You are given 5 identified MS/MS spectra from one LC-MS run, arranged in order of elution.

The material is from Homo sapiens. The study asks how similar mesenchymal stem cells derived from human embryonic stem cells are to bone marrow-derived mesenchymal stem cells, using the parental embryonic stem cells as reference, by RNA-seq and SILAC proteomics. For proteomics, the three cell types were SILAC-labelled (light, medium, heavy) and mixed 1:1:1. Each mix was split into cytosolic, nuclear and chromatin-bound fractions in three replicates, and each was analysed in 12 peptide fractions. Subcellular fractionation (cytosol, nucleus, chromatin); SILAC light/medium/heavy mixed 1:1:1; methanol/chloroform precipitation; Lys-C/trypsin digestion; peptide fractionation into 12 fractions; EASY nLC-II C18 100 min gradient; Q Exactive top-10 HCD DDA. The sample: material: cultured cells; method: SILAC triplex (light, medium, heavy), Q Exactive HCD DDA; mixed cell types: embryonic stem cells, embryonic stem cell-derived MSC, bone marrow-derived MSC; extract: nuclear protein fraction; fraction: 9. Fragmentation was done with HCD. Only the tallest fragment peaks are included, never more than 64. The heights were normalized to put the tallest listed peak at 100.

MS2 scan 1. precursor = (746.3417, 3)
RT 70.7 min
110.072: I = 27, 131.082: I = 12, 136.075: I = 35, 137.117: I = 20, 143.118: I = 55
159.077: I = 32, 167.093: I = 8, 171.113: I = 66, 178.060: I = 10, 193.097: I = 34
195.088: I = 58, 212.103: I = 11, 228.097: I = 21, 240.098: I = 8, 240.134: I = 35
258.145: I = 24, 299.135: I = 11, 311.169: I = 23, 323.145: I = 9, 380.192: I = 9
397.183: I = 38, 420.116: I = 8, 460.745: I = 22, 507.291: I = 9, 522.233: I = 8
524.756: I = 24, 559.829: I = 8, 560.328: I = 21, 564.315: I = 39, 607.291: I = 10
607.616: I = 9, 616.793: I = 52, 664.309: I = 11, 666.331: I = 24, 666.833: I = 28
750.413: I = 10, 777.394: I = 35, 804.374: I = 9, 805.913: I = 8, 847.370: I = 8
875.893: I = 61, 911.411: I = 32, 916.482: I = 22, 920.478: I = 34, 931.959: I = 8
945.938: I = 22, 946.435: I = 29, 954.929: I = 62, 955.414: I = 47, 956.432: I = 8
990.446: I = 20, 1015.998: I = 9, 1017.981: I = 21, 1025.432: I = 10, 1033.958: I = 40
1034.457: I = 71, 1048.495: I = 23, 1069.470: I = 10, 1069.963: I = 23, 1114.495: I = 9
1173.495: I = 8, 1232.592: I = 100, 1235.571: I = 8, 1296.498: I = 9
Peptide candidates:
#1 VASASAGSC[Carbamidomethyl]DVPSPFNHRPGSH [99%]
Intensity explained: 58%; Bond coverage: 12 of 21; From protein: Drebrin (DBN1, Q16643); Protein's organism: Homo sapiens; Order not fixed by the main ion series: S8-D10, P12-S13, P14-F15, N16-R18, P19-H22
Identified fragments: 110.072 (imm H) | 131.082 (int AS-CO) | 143.118 (a2) | 159.077 (int AS) | 171.113 (b2) | 240.134 (b3-H2O) | 258.145 (b3) | 311.169 (b4-H2O) | 397.183 (y4) | 420.116 (int GSC[Carbamidomethyl]D) | 524.756 (y9(2+)) | 616.793 (y11(2+)) | 666.331 (y12(2+)) | 666.833 (y12(2+) M+1) | 804.374 (y7) | 847.370 (y15(2+)) | 875.893 (y16(2+)) | 911.411 (y17(2+)) | 954.929 (y18(2+)) | 990.446 (y19(2+)) | 1025.432 (y20-NH3(2+)) | 1033.958 (y20(2+)) | 1034.457 (y20(2+) M+1) | 1048.495 (y9) | 1069.470 (y21(2+)) | 1069.963 (y21(2+) M+1) | 1232.592 (y11)

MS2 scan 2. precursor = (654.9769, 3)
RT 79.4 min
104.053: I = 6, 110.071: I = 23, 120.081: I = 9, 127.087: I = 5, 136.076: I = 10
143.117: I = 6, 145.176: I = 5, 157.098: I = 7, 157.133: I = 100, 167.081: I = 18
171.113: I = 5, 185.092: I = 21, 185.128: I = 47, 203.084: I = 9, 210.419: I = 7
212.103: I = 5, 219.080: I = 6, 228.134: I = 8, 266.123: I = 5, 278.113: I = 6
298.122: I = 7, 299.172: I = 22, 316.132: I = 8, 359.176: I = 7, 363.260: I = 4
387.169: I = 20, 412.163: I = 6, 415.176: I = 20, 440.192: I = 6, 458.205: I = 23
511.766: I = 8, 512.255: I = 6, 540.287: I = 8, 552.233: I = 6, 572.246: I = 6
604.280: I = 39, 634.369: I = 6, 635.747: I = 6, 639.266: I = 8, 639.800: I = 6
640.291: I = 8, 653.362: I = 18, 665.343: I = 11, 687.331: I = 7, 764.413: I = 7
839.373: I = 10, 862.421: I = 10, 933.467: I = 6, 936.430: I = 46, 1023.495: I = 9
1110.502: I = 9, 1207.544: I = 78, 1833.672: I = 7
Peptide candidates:
#1 AINPSMAAPSSPSLSHHQM [99%]
Intensity explained: 74%; Bond coverage: 11 of 18; From protein: Tensin-1 (TNS1, Q9HBL0); Protein's organism: Homo sapiens; Order not fixed by the main ion series: A1-I2, P4-A7, S13-L14, Q18-M19
Identified fragments: 104.053 (imm M) | 110.071 (imm H) | 157.098 (int PS-CO) | 157.133 (a2) | 167.081 (int PS-H2O) | 185.092 (int PS) | 185.128 (b2) | 203.084 (int MA) | 212.103 (int NP) | 219.080 (int SM) | 228.134 (int IN) | 266.123 (int HQ) | 278.113 (y2) | 298.122 (int PSM-H2O) | 299.172 (b3) | 316.132 (int PSM) | 387.169 (int PSMA) | 415.176 (y3) | 458.205 (int PSMAA) | 552.233 (y4) | 604.280 (y11(2+)) | 639.266 (y5) | 639.800 (y12(2+)) | 839.373 (y7) | 936.430 (y8) | 1110.502 (y10) | 1207.544 (y11)

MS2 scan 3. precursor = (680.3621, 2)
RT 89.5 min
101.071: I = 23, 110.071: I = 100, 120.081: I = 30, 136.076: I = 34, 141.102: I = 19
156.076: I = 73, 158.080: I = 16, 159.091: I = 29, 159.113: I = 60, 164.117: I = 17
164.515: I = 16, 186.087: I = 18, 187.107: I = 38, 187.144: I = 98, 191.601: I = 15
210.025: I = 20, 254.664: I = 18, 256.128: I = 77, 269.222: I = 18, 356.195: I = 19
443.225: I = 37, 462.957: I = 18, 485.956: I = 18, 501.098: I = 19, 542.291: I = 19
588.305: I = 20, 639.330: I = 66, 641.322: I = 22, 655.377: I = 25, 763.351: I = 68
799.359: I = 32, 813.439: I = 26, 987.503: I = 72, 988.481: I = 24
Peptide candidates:
#1 VSSVSSSALVSSLH [99%]
Intensity explained: 45%; Bond coverage: 8 of 13; From protein: Coatomer subunit gamma-2 (COPG2, Q9UBF2); Protein's organism: Homo sapiens; Order not fixed by the main ion series: V1-S2, S3-V4, S7-A8, S12-L13
Identified fragments: 110.071 (imm H) | 156.076 (y1) | 159.113 (a2) | 187.107 (b2) | 256.128 (b3-H2O) | 356.195 (y3) | 443.225 (y4) | 542.291 (y5) | 655.377 (y6) | 813.439 (y8) | 987.503 (y10)

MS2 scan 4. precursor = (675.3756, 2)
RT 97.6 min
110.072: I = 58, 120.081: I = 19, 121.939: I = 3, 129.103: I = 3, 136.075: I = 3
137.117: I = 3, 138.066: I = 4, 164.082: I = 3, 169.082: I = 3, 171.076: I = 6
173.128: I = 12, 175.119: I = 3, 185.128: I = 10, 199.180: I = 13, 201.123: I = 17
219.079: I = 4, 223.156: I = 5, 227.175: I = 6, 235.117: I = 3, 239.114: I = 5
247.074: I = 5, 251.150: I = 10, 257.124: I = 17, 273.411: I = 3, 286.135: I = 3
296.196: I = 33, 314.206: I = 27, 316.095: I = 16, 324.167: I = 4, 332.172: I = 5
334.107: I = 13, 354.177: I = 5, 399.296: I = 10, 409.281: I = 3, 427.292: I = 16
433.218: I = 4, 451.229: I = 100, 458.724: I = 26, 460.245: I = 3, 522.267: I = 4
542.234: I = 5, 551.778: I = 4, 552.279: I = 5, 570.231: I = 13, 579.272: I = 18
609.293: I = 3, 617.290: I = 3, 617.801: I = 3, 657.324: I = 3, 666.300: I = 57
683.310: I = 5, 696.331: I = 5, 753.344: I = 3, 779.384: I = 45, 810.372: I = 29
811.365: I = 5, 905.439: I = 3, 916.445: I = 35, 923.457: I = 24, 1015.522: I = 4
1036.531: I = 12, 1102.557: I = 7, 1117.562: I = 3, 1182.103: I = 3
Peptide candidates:
#1 ISIIINSSAPPHT [99%]
Intensity explained: 53%; Bond coverage: 10 of 12; From protein: Nuclear RNA export factor 1 (NXF1, Q9UBU9); Protein's organism: Homo sapiens; Order not fixed by the main ion series: I1-S2, H12-T13
Identified fragments: 110.072 (imm H) | 173.128 (a2) | 199.180 (int II-CO) | 201.123 (b2) | 227.175 (int II) | 235.117 (int PH) | 239.114 (y2-H2O) | 257.124 (y2) | 296.196 (b3-H2O) | 314.206 (b3) | 332.172 (int PPH) | 354.177 (y3) | 399.296 (a4) | 409.281 (b4-H2O) | 427.292 (b4) | 433.218 (y4-H2O) | 451.229 (y4) | 522.267 (y5) | 609.293 (y6) | 696.331 (y7) | 810.372 (y8) | 905.439 (y9-H2O) | 923.457 (y9) | 1036.531 (y10)

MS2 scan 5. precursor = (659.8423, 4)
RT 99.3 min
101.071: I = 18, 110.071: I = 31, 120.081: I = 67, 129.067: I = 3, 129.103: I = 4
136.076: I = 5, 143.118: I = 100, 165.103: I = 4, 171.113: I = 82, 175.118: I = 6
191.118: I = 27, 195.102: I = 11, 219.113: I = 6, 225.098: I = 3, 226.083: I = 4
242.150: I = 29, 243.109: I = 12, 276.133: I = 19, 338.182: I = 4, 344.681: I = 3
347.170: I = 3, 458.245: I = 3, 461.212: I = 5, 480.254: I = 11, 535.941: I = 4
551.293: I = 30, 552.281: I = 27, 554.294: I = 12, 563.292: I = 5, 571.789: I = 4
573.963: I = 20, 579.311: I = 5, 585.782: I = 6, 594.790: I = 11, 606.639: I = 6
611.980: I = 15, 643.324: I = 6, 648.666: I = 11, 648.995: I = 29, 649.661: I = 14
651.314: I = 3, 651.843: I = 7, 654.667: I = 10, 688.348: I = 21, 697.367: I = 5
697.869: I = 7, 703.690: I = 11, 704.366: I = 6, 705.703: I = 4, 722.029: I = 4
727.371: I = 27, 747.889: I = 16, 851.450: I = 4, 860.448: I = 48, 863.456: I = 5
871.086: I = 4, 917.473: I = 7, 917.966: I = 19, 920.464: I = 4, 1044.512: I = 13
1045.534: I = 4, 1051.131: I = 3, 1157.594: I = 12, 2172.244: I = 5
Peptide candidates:
#1 [Carbamyl]-DKAVAFQNPQTHVIENLHAAAYR [99%]
Intensity explained: 76%; Bond coverage: 15 of 22; From protein: Cytochrome b-c1 complex subunit 2, mitochondrial (UQCRC2, P22695); Protein's organism: Homo sapiens; Order not fixed by the main ion series: D1-V4, P9-Q10, H12-V13, N16-L17
Identified fragments: 101.071 (imm Q) | 110.071 (imm H) | 120.081 (imm F) | 136.076 (imm Y) | 143.118 (int AV-CO) | 171.113 (int AV) | 175.118 (y1) | 191.118 (int AF-CO) | 219.113 (int AF) | 242.150 (int AVA) | 243.109 (int QN) | 276.133 (int FQ) | 338.182 (y2) | 344.681 (y6(2+)) | 347.170 (int AFQ) | 458.245 (y8(2+)) | 461.212 (int AFQN) | 480.254 (y4) | 551.293 (y5) | 563.292 (int PQTHV) | 571.789 (b10(2+)) | 573.963 (y15(3+)) | 579.311 (y10(2+)) | 611.980 (y16(3+)) | 654.667 (y17(3+)) | 688.348 (y6) | 697.367 (y12(2+)) | 697.869 (y12(2+) M+1) | 703.690 (y18(3+)) | 727.371 (y19(3+)) | 747.889 (y13(2+)) | 851.450 (y15-H2O(2+)) | 860.448 (y15(2+)) | 917.473 (y16(2+)) | 1044.512 (y9) | 1157.594 (y10)